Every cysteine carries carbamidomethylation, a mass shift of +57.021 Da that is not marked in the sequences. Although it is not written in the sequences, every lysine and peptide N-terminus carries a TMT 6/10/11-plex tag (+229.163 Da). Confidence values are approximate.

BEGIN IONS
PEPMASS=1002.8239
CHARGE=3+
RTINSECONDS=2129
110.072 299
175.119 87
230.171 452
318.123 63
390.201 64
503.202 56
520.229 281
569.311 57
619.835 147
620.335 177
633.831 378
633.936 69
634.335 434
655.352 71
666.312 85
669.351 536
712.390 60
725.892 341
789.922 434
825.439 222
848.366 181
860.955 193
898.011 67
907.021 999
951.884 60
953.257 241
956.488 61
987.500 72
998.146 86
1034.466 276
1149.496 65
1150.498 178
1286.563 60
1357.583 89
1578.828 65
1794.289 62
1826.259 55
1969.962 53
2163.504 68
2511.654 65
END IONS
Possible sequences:
  CFEKNEAIQAAHDSVAQEGQCR (0.99)
Modified residues: only the fixed ones
Formula: C119[13C]8H202N36[15N]2O42S2
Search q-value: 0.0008
Source protein: Ubiquitin carboxyl-terminal hydrolase isozyme L1 (Uchl1, Q9R0P9)
Residues: 132-153
Precursor neutral mass: 3005.450 Da
Order taken from the database: F2-E3, K4-N5, S14-V15, A16-E18, G19-C21
Identified fragments: 175.119 = y1; 520.229 = y4; 848.366 = y7; 1034.466 = y9; 1149.496 = y10; 1286.563 = y11; 1357.583 = y12; 390.201 = b1; 666.312 = b3; 569.311 = b5^2; 633.831 = b6^2; 669.351 = b7^2; 725.892 = b8^2; 1578.828 = b9; 789.922 = b9^2; 825.439 = b10^2; 860.955 = b11^2; 318.123 = y2-NH3; 503.202 = y4-NH3; 110.072 = immonium H; 230.171 = cleaved tag; 634.335 = b6^2 isotope

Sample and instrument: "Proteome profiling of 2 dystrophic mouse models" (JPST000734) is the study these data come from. The biological source of the sample is Mus musculus. Sample conditions: strain: C57BL/6 background; material: tibialis anterior muscle; health: mixed: healthy and Duchenne muscular dystrophy models; time: 16 weeks of age; multiplexed genotypes: wild type, mdx, mdx52 (3 mice each); fraction: IEF fraction 71. Enzyme used for proteolysis: trypsin. Acquired on Q Exactive with HCD.